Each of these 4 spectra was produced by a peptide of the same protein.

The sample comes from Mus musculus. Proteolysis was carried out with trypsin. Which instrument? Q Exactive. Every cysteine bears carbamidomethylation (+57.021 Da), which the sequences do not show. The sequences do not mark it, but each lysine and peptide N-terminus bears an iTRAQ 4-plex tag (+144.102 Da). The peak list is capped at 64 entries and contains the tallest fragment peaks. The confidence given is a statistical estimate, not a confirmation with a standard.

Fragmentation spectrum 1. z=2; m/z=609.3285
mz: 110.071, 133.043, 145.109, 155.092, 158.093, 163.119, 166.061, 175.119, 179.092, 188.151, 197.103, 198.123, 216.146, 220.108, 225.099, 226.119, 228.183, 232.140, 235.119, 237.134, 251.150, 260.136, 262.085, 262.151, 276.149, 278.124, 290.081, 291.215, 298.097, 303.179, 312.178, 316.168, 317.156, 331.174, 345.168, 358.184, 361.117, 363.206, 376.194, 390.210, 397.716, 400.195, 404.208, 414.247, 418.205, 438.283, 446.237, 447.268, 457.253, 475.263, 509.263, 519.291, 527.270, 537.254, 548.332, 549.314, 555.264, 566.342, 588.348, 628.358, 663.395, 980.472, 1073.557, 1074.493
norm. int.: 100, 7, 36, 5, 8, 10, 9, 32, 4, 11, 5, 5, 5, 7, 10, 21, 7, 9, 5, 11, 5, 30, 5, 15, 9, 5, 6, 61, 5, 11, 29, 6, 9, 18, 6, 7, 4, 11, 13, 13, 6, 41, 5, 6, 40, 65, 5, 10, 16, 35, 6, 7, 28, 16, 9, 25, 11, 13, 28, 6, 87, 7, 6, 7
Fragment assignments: imm. H at 110.07, intact tag at 145.11, int(SH-CO) at 197.10, int(PQ-CO) at 198.12, int(SH) at 225.10, int(PQ) at 226.12, a1 at 232.14, int(HP) at 235.12, b1 at 260.14, y1 at 291.22, a2 at 303.18, b2 at 331.17, a3 at 390.21, b3-H2O at 400.20, b3 at 418.21, y2 at 438.28, a4 at 527.27, b4-H2O at 537.25, y3-H2O at 548.33, y3-NH3 at 549.31, b4 at 555.26, y3 at 566.34, y4 at 663.40
Assignment: DASHPQFK
Chance of being right: 0.99
Could also be: none

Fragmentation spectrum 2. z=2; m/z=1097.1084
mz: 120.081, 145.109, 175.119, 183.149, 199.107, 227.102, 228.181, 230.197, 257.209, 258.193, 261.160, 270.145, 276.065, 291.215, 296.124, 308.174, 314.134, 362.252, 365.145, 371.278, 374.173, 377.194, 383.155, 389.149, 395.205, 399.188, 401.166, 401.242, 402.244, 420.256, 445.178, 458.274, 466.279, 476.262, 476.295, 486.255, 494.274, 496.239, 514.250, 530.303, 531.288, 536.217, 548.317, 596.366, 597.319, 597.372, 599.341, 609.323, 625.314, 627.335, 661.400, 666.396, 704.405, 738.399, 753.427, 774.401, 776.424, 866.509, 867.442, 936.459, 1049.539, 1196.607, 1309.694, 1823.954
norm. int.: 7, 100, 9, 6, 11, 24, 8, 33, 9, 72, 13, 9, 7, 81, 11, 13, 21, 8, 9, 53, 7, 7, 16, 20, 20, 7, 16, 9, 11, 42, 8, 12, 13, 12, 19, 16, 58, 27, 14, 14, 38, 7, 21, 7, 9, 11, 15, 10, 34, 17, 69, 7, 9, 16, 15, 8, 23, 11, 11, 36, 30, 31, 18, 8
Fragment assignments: imm. F at 120.08, intact tag at 145.11, int(PE-CO) at 199.11, int(PE) at 227.10, a1 at 230.20, b1 at 258.19, int(LF) at 261.16, int(CD) at 276.07, y1 at 291.22, int(PES-H2O) at 296.12, int(PES) at 314.13, b2 at 371.28, int(LCD) at 389.15, int(PESS) at 401.17, int(SSIL) at 401.24, y2-H2O at 402.24, y2 at 420.26, int(PESSI) at 514.25, y3-H2O at 530.30, y3-NH3 at 531.29, int(FLCD) at 536.22, y3 at 548.32, b4 at 597.37, int(PESSIL) at 627.34, y4 at 661.40, b5-H2O at 666.40, b6-H2O at 753.43, y5 at 776.42, b7-H2O at 866.51, y6 at 936.46, y7 at 1049.54, y8 at 1196.61, y9 at 1309.69
Assignment: ILPESSILFLCDLQEK
Chance of being right: 0.99
Could also be: none

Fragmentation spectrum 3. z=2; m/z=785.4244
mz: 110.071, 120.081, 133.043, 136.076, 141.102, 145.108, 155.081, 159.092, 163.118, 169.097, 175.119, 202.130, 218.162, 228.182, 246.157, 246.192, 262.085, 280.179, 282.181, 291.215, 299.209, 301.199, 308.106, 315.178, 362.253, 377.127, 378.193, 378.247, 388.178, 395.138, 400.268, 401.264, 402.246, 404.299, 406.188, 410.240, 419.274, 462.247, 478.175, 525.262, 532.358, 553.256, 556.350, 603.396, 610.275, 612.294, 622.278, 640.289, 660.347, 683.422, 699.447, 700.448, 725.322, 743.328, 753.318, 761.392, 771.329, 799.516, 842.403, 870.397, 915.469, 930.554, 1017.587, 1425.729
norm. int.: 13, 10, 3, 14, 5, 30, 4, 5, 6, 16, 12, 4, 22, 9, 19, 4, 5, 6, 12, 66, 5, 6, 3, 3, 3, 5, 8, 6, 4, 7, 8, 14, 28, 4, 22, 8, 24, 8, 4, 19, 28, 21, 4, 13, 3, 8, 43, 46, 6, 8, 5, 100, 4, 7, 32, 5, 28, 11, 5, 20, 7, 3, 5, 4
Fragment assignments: imm. F at 120.08, imm. C(cam) at 133.04, int(PA-CO) at 141.10, intact tag at 145.11, int(PA) at 169.10, a1 at 218.16, b1 at 246.16, int(PAL) at 282.18, y1 at 291.22, int(CF) at 308.11, int(CFS-H2O) at 377.13, a2 at 378.19, b2-H2O at 388.18, int(CFS) at 395.14, y2-H2O at 401.26, y2-NH3 at 402.25, b2 at 406.19, int(PALQ) at 410.24, y2 at 419.27, a3 at 525.26, y3 at 532.36, b3 at 553.26, y4 at 603.40, a4 at 612.29, b4-H2O at 622.28, b4 at 640.29, y5-NH3 at 683.42, y5 at 700.45, b5-H2O at 753.32, b5 at 771.33, y6 at 799.52, a6 at 842.40, b6 at 870.40, y7 at 930.55, y8 at 1017.59
Assignment: TCFSMVPALQK
Chance of being right: 0.99
Could also be: none

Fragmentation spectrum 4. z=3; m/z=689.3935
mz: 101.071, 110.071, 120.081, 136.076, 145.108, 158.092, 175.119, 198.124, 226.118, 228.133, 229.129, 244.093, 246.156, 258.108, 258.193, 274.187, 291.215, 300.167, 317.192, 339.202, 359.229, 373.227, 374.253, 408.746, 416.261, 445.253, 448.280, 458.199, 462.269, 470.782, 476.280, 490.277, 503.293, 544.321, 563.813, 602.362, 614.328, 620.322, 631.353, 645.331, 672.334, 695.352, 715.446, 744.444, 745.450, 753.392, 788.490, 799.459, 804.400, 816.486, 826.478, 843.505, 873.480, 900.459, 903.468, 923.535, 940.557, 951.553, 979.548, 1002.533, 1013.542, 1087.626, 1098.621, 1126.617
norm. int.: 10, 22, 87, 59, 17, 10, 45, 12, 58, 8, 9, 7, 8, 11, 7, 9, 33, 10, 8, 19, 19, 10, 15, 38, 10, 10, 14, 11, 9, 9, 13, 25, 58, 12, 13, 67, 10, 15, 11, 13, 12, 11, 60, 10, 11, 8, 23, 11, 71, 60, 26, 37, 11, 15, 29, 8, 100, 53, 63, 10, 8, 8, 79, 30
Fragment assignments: imm. Q at 101.07, imm. F at 120.08, imm. Y at 136.08, intact tag at 145.11, y1-NH3 at 158.09, y1 at 175.12, int(PQ-CO) at 198.12, int(PQ) at 226.12, y2-NH3 at 229.13, y2 at 246.16, y3-NH3 at 300.17, y3 at 317.19, int(PQI) at 339.20, b5++ at 373.23, b6++ at 408.75, y4 at 416.26, b2 at 448.28, y9-NH3++ at 462.27, y9++ at 470.78, b7++ at 490.28, y5 at 503.29, y10++ at 544.32, b8++ at 563.81, y6 at 602.36, y7 at 715.45, b5 at 745.45, a6 at 788.49, b6-NH3 at 799.46, b6 at 816.49, y8-NH3 at 826.48, y8 at 843.51, y9-NH3 at 923.54, y9 at 940.56, a7 at 951.55, b7 at 979.55, y10 at 1087.63, a8 at 1098.62, b8 at 1126.62
Assignment: FRPSIAYFPQIVSVAAR
Chance of being right: 0.99
Could also be: none

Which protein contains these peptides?
Isochorismatase domain-containing protein 2A (Isoc2a, P85094).

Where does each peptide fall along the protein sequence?
ILPESSILFLCDLQEK (11-26), FRPSIAYFPQIVSVAAR (27-43), TCFSMVPALQK (83-93), DASHPQFK (171-178).

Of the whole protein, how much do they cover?
covered=52; length=206 residues; coverage=25%